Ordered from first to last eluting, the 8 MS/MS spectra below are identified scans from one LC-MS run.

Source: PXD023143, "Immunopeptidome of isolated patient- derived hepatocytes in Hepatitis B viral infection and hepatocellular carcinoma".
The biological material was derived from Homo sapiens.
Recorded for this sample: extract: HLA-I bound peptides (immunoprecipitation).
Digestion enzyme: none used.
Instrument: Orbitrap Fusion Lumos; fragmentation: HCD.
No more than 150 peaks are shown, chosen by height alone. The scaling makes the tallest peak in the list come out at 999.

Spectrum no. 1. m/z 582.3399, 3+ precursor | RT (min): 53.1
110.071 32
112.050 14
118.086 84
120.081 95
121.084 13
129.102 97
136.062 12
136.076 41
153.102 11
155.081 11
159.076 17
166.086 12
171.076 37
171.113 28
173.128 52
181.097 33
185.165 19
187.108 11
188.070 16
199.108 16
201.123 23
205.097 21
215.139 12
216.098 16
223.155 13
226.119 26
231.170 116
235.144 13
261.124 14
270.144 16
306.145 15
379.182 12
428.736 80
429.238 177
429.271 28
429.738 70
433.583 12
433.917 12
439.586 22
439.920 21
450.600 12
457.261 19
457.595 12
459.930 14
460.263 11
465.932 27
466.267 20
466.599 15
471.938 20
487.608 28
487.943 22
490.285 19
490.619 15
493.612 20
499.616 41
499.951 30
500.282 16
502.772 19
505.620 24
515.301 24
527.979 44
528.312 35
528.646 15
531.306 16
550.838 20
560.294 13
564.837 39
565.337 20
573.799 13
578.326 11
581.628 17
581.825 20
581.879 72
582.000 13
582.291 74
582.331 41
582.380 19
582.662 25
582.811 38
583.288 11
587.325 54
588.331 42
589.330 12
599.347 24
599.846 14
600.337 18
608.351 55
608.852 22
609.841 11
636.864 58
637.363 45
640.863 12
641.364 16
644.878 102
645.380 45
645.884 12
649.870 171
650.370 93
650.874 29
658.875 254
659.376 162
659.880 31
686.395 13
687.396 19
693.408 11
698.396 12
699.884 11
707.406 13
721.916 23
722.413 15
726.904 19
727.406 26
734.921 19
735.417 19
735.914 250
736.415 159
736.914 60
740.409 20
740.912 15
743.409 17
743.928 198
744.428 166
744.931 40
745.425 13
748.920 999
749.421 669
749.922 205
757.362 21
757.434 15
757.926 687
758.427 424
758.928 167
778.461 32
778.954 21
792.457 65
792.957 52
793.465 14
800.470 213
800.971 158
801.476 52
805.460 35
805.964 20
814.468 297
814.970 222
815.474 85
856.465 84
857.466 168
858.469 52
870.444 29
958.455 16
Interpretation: RYTRKVPQVSTPTLV
Chance of being right: 99%
Error: -1.0 ppm
Matched intensity: 54%
From protein: Albumin (ALB, P02769)
Protein positions: 433-447
Neutral mass: 1743.998 Da
Peak labels:
m/z 118.086: y1+
m/z 136.076: imm(Y)
m/z 171.113: internal-TP-CO
m/z 181.097: internal-TP-H2O
m/z 187.108: internal-VS
m/z 199.108: internal-TP
m/z 215.139: internal-TL
m/z 226.119: internal-PQ
m/z 231.170: y2+
m/z 429.271: y4+
m/z 515.301: b8++
m/z 560.294: b4-NH3+
m/z 564.837: b9++
m/z 565.337: b9++ isotope
m/z 608.351: b10++
m/z 608.852: b10++ isotope
m/z 649.870: b11-H2O++
m/z 650.370: b11-H2O++ isotope
m/z 650.874: b11-H2O++ 2nd isotope
m/z 658.875: b11++
m/z 659.376: b11++ isotope
m/z 659.880: b11++ 2nd isotope
m/z 707.406: b12++
m/z 748.920: b13-H2O++
m/z 749.421: b13-H2O++ isotope
m/z 749.922: b13-H2O++ 2nd isotope
m/z 757.926: b13++
m/z 758.427: b13++ isotope
m/z 758.928: b13++ 2nd isotope
m/z 805.460: b14-H2O++
m/z 805.964: b14-H2O++ isotope
m/z 814.468: b14++
m/z 814.970: b14++ isotope
m/z 815.474: b14++ 2nd isotope

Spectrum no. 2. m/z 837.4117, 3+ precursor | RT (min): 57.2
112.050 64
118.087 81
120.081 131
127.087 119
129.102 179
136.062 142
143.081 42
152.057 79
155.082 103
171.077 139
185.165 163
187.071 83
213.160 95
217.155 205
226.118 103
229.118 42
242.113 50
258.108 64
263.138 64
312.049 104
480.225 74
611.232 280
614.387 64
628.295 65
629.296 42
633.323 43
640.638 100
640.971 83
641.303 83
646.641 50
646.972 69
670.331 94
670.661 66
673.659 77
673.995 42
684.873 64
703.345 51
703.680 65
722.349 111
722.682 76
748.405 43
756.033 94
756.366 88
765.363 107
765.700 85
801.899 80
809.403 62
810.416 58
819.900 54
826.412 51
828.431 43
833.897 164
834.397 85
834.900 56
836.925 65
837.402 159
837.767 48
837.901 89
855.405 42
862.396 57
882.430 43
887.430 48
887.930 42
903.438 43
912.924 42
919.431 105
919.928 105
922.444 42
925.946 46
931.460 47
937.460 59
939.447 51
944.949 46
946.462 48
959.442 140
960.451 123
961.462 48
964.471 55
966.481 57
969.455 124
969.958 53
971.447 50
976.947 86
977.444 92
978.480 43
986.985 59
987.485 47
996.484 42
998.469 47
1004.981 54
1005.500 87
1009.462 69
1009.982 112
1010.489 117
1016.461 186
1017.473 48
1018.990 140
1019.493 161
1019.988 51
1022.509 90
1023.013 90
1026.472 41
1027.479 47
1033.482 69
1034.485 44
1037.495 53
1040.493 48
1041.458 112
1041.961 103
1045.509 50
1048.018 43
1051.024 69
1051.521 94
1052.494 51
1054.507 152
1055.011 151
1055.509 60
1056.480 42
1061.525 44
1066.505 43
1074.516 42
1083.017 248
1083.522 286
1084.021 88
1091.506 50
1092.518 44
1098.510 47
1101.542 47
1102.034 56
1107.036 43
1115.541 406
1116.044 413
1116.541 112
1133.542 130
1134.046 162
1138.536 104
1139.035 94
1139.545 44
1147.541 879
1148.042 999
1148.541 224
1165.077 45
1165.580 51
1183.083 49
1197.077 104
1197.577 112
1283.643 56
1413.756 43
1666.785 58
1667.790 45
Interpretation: VLEDGTKM(ox)KGYSFGHPSSVAGEVV
Chance of being right: 90%
Error: -1.0 ppm
Matched intensity: 40%
From protein: Carbamoyl-phosphate synthase [ammonia], mitochondrial (CPS1, P31327)
Protein positions: 49-72
Neutral mass: 2509.213 Da
Peak labels:
m/z 118.087: y1+
m/z 120.081: imm(F)
m/z 185.165: a2+
m/z 213.160: b2+
m/z 217.155: y2+
m/z 258.108: internal-AGE
m/z 765.363: b14++
m/z 801.899: y16-H2O++
m/z 833.897: b15++
m/z 834.397: b15++ isotope
m/z 834.900: b15++ 2nd isotope
m/z 882.430: b16++
m/z 925.946: b17++
m/z 969.455: b18++
m/z 969.958: b18++ isotope
m/z 1009.982: b19-H2O++
m/z 1010.489: b19-H2O++ isotope
m/z 1018.990: b19++
m/z 1019.493: b19++ isotope
m/z 1019.988: b19++ 2nd isotope
m/z 1045.509: b20-H2O++
m/z 1054.507: b20++
m/z 1055.011: b20++ isotope
m/z 1055.509: b20++ 2nd isotope
m/z 1074.516: b21-NH3++
m/z 1083.017: b21++
m/z 1083.522: b21++ isotope
m/z 1084.021: b21++ 2nd isotope
m/z 1138.536: b22-H2O++
m/z 1139.035: b22-H2O++ isotope
m/z 1139.545: b22-H2O++ 2nd isotope
m/z 1147.541: b22++
m/z 1148.042: b22++ isotope
m/z 1148.541: b22++ 2nd isotope
m/z 1197.077: b23++
m/z 1197.577: b23++ isotope
m/z 1666.785: b15+
m/z 1667.790: b15+ isotope

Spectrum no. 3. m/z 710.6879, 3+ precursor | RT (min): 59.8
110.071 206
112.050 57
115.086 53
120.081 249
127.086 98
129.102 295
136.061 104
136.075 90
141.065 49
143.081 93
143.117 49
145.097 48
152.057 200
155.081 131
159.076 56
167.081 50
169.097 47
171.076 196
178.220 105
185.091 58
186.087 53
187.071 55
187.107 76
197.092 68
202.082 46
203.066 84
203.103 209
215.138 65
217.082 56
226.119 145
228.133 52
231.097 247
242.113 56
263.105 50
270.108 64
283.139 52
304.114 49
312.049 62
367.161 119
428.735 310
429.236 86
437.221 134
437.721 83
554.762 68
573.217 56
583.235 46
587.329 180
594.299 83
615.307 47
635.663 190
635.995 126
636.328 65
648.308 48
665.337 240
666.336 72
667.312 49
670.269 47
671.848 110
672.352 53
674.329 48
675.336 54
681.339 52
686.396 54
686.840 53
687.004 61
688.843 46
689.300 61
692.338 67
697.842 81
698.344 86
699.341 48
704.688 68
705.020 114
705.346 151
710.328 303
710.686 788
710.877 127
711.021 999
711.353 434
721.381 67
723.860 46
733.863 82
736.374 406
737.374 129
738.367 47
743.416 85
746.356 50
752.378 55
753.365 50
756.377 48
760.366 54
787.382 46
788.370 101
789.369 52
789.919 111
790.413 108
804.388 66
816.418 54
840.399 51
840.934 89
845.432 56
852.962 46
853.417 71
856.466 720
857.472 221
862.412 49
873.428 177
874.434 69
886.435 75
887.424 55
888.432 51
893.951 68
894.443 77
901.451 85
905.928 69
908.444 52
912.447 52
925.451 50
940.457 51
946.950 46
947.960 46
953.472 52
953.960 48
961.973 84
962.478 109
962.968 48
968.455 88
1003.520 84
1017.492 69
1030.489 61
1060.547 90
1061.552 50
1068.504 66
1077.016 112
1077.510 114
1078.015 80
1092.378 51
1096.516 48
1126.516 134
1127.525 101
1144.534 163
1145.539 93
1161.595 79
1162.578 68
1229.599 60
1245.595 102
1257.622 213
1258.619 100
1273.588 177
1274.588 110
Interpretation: (pyro)-QNPQTHVIENLHAAAYRNA
Chance of being right: 99%
Error: +0.8 ppm
Matched intensity: 41%
From protein: Cytochrome b-c1 complex subunit 2, mitochondrial (UQCRC2, P22695)
Protein positions: 167-185
Neutral mass: 2129.042 Da
Peak labels:
m/z 110.071: imm(H)
m/z 136.075: imm(Y)
m/z 186.087: y2-H2O+
m/z 187.071: y2-NH3+
m/z 437.221: y8++
m/z 437.721: y8++ isotope
m/z 594.299: y5+
m/z 615.307: y11++
m/z 635.663: y17+++
m/z 635.995: y17+++ isotope
m/z 636.328: y17+++ 2nd isotope
m/z 648.308: y6-NH3+
m/z 665.337: y6+
m/z 666.336: y6+ isotope
m/z 671.848: y12++
m/z 672.352: y12++ isotope
m/z 688.843: b12-H2O++
m/z 689.300: b6+
m/z 697.842: b12++
m/z 698.344: b12++ isotope
m/z 704.688: precursor-H2O+++
m/z 705.020: precursor-NH3+++
m/z 710.686: precursor+++
m/z 711.021: precursor+++ isotope
m/z 711.353: precursor+++ 2nd isotope
m/z 721.381: y13++
m/z 736.374: y7+
m/z 737.374: y7+ isotope
m/z 760.366: b14-NH3++
m/z 788.370: b7+
m/z 789.369: b7+ isotope
m/z 789.919: y14++
m/z 790.413: y14++ isotope
m/z 873.428: y8+
m/z 874.434: y8+ isotope
m/z 901.451: b8+
m/z 1030.489: b9+
m/z 1126.516: b10-H2O+
m/z 1127.525: b10-H2O+ isotope
m/z 1144.534: b10+
m/z 1145.539: b10+ isotope
m/z 1229.599: y11+
m/z 1257.622: b11+
m/z 1258.619: b11+ isotope

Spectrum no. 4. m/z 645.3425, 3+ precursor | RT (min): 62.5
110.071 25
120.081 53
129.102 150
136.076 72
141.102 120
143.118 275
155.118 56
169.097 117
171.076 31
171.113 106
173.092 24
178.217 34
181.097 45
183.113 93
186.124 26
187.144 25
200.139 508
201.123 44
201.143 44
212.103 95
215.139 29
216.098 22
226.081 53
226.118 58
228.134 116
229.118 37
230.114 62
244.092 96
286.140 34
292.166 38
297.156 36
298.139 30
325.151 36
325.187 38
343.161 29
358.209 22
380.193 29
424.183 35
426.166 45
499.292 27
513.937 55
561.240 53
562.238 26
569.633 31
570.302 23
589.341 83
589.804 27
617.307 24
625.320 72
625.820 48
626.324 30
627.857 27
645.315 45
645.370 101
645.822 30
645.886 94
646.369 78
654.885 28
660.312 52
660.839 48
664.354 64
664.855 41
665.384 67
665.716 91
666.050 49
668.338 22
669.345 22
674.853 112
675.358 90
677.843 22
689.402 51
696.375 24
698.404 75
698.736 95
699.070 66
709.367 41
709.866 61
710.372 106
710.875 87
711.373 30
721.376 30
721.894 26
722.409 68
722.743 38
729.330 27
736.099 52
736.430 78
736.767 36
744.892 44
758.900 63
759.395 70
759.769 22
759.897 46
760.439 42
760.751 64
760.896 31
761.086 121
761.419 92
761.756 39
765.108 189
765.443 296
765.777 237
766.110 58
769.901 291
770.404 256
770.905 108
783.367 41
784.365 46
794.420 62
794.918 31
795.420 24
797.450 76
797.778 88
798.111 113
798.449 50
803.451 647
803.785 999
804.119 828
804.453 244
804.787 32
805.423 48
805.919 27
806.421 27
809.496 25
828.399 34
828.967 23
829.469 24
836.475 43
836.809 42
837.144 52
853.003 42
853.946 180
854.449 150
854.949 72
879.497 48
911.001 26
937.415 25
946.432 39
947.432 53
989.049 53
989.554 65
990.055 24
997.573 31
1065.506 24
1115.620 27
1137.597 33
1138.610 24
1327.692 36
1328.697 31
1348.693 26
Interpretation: NLPAPNPDHVGGYKLAVAT
Chance of being right: 90%
Error: -0.0 ppm
Matched intensity: 23%
From protein: Electrogenic aspartate/glutamate antiporter SLC25A13, mitochondrial (SLC25A13, Q9UJS0)
Protein positions: 628-646
Neutral mass: 1933.006 Da
Peak labels:
m/z 110.071: imm(H)
m/z 136.076: imm(Y)
m/z 173.092: y2-H2O+
m/z 200.139: a2+
m/z 201.143: a2+ isotope
m/z 228.134: b2+
m/z 325.187: b3+
m/z 380.193: internal-PAPN
m/z 424.183: internal-PNPD
m/z 561.240: internal-PNPDH
m/z 562.238: internal-PNPDH isotope
m/z 569.633: y17+++
m/z 660.312: internal-PNPDHV
m/z 664.354: y13++
m/z 664.855: y13++ isotope
m/z 721.376: y14++
m/z 765.443: y7+
m/z 769.901: y15++
m/z 770.404: y15++ isotope
m/z 770.905: y15++ 2nd isotope
m/z 805.423: y16++
m/z 805.919: y16++ isotope
m/z 806.421: y16++ 2nd isotope
m/z 853.946: y17++
m/z 854.449: y17++ isotope
m/z 854.949: y17++ 2nd isotope
m/z 879.497: y9+
m/z 1115.620: y11+
m/z 1327.692: y13+
m/z 1328.697: y13+ isotope

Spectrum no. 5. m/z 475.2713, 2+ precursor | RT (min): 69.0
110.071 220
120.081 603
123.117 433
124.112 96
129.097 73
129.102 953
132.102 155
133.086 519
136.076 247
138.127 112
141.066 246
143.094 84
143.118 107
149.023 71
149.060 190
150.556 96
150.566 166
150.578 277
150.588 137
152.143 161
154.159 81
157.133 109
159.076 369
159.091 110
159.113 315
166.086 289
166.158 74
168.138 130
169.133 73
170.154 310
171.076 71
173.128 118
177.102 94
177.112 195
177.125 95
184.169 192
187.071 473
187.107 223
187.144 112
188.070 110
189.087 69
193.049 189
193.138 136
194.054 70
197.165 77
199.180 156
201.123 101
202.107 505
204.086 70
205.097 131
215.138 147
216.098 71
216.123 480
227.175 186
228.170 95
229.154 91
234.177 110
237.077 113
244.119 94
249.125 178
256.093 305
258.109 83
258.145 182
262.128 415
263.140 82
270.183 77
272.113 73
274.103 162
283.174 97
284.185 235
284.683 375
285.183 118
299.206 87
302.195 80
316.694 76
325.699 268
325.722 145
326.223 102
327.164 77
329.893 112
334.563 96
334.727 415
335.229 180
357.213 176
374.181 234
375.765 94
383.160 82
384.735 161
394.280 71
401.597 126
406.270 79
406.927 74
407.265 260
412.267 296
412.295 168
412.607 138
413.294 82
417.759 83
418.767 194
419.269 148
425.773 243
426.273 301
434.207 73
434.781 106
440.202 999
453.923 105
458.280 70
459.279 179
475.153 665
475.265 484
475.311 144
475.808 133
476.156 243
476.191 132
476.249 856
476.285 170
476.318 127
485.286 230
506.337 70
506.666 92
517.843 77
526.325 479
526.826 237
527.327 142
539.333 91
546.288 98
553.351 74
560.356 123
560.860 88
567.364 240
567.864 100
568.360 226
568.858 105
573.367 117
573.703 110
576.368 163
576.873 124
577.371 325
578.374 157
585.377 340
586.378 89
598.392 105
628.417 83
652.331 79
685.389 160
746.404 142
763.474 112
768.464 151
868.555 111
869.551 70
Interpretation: GESVAVKIF
Chance of being right: 90%
Error: +0.0 ppm
Matched intensity: 11%
From protein: Activin receptor type-1-like (ACVRL1, P37023)
Protein positions: 223-231
Neutral mass: 948.528 Da
Peak labels:
m/z 120.081: imm(F)
m/z 159.076: a2+
m/z 166.086: y1+
m/z 187.071: b2+
m/z 256.093: b3-H2O+
m/z 274.103: b3+
m/z 407.265: y3+
m/z 506.337: y4+
m/z 577.371: y5+
m/z 578.374: y5+ isotope
m/z 763.474: y7+

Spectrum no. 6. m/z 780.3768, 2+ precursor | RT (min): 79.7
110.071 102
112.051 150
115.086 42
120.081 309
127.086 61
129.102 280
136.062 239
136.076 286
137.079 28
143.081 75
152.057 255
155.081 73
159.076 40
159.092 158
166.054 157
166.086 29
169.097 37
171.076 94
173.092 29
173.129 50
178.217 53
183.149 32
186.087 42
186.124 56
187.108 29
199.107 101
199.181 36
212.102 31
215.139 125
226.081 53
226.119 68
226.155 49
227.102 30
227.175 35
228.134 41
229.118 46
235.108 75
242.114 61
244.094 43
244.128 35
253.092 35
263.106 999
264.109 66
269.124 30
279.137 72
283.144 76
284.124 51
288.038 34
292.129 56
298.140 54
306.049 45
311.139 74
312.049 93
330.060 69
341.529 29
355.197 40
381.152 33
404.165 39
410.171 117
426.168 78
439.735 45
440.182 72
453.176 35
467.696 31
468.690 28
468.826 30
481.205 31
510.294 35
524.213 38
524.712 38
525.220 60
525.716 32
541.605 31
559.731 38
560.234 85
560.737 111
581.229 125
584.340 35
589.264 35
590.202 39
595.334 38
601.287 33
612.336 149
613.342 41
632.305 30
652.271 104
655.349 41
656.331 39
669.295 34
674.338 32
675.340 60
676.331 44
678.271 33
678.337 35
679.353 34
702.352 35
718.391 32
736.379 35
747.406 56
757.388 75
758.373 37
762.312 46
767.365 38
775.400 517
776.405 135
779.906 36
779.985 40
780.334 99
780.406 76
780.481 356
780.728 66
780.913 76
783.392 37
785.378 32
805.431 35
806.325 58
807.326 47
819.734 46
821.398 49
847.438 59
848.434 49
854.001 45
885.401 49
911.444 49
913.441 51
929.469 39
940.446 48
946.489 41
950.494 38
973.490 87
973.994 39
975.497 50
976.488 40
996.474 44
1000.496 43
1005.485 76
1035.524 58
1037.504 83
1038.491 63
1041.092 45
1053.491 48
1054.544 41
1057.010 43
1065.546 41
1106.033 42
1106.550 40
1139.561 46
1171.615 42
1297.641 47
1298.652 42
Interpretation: DFFLPKGTEVYPM(ox)
Chance of being right: 99%
Error: +0.8 ppm
Matched intensity: 25%
From protein: Cytochrome P450 2A6 (CYP2A6, P11509)
Protein positions: 382-394
Neutral mass: 1558.739 Da
Peak labels:
m/z 120.081: imm(F)
m/z 136.076: imm(Y)
m/z 137.079: imm(Y) isotope
m/z 166.054: y1+
m/z 199.107: y2-CH4SO+
m/z 235.108: a2+
m/z 263.106: b2+
m/z 264.109: b2+ isotope
m/z 410.171: b3+
m/z 426.168: y3+
m/z 612.336: internal-PKGTEV
m/z 613.342: internal-PKGTEV isotope
m/z 805.431: b7+
m/z 940.446: y8+
m/z 1035.524: b9+
m/z 1037.504: y9+
m/z 1297.641: b11+
m/z 1298.652: b11+ isotope

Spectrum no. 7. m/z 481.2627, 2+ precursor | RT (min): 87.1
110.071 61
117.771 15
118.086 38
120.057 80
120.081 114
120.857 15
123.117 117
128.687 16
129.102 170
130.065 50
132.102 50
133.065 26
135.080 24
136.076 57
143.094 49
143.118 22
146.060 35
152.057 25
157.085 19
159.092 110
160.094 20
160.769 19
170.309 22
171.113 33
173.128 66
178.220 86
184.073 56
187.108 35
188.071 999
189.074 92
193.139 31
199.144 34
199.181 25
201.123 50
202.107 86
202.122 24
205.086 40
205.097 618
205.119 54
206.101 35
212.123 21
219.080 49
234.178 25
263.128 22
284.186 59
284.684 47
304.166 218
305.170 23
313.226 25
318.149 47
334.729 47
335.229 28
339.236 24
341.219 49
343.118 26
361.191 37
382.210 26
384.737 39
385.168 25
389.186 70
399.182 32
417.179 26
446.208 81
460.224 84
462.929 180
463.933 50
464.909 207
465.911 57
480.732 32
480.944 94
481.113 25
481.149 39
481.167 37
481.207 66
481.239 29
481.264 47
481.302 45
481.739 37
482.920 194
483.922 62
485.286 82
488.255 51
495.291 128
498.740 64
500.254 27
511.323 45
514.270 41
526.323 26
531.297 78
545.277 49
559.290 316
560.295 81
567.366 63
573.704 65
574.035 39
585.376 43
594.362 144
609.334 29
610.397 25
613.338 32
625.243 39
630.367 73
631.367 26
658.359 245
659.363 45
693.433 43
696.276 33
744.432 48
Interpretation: VAM(ox)AGLVVW
Chance of being right: 99%
Error: +0.6 ppm
Matched intensity: 33%
From protein: Receptor activity-modifying protein 3 (RAMP3, O60896)
Protein positions: 131-139
Neutral mass: 960.511 Da
Peak labels:
m/z 143.118: a2+
m/z 159.092: imm(W)
m/z 160.094: imm(W) isotope
m/z 171.113: b2+
m/z 205.097: y1+
m/z 206.101: y1+ isotope
m/z 304.166: y2+
m/z 305.170: y2+ isotope
m/z 318.149: b3+
m/z 341.219: internal-AGLV
m/z 361.191: a4+
m/z 382.210: b5-CH4SO+
m/z 389.186: b4+
m/z 446.208: b5+
m/z 481.264: precursor++
m/z 495.291: b6-CH4SO+
m/z 531.297: a6+
m/z 559.290: b6+
m/z 560.295: b6+ isotope
m/z 594.362: b7-CH4SO+
m/z 630.367: a7+
m/z 631.367: a7+ isotope
m/z 658.359: b7+
m/z 659.363: b7+ isotope
m/z 693.433: b8-CH4SO+

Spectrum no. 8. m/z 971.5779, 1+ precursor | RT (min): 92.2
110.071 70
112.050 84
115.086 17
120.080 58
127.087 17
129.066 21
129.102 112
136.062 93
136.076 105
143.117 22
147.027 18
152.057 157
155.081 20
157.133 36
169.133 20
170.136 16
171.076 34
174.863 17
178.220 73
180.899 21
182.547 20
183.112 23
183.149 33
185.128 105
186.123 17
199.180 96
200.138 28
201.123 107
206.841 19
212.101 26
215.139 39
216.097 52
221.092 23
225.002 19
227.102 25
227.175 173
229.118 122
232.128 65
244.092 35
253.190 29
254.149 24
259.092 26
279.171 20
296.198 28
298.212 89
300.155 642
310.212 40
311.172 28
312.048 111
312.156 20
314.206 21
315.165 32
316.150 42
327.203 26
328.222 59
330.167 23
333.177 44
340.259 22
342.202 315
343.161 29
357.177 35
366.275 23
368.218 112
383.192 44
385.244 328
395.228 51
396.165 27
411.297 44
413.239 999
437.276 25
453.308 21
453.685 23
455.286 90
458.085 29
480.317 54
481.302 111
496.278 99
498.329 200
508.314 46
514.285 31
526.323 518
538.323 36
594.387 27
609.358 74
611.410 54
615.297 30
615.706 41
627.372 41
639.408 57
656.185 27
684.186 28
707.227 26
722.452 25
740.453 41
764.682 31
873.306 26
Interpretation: ALDILITNV
Chance of being right: 99%
Error: +0.7 ppm
Matched intensity: 52%
From protein: TATA box-binding protein-like 1 (TBPL1, P62380)
Protein positions: 8-16
Neutral mass: 970.571 Da
Peak labels:
m/z 157.133: a2+
m/z 185.128: b2+
m/z 232.128: y2+
m/z 300.155: b3+
m/z 310.212: internal-LIT-H2O
m/z 315.165: y3-H2O+
m/z 328.222: internal-LIT
m/z 333.177: y3+
m/z 340.259: internal-ILI
m/z 342.202: internal-LDI
m/z 385.244: a4+
m/z 395.228: b4-H2O+
m/z 413.239: b4+
m/z 455.286: internal-LDIL
m/z 498.329: a5+
m/z 508.314: b5-H2O+
m/z 526.323: b5+
m/z 611.410: a6+
m/z 639.408: b6+
m/z 740.453: b7+